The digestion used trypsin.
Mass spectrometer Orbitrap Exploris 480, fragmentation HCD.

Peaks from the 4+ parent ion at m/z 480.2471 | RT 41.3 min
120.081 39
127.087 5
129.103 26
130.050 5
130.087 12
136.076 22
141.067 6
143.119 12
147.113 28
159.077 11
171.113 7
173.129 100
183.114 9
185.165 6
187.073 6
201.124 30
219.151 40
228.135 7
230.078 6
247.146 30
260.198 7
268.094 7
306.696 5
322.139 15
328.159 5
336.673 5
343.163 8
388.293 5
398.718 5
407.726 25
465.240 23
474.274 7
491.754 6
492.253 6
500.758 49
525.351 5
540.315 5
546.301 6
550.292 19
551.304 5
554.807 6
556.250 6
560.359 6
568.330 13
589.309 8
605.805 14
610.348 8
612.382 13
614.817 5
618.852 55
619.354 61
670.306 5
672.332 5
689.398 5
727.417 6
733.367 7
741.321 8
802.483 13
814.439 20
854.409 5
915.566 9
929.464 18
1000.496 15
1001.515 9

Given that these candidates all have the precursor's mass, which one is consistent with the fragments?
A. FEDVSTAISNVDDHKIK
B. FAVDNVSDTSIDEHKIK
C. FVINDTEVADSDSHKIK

The answer is C. Looking at matched b and y ions, we get 4 for A, 4 for B and 18 for C.

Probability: 0.99
Fragment annotation: Imm-F at 120.08 | y1-H2O at 129.10 | y1-NH3 at 130.09 | int. VA-CO at 143.12 | y1 at 147.11 | int. AD-CO at 159.08 | int. VA at 171.11 | int. AD at 187.07 | a2 at 219.15 | int. IN at 228.14 | int. ND at 230.08 | b2 at 247.15 | y2 at 260.20 | y5++ at 306.70 | int. IND at 343.16 | y3 at 388.29 | y7-H2O++ at 398.72 | y7++ at 407.73 | y8++ at 465.24 | b4 at 474.27 | y9-H2O++ at 491.75 | y9-NH3++ at 492.25 | y9++ at 500.76 | y4 at 525.35 | y10++ at 550.29 | b5 at 589.31 | y11-H2O++ at 605.81 | y5 at 612.38 | y11++ at 614.82 | b6-H2O at 672.33 | y6 at 727.42 | y7 at 814.44 | y8 at 929.46 | y9 at 1000.50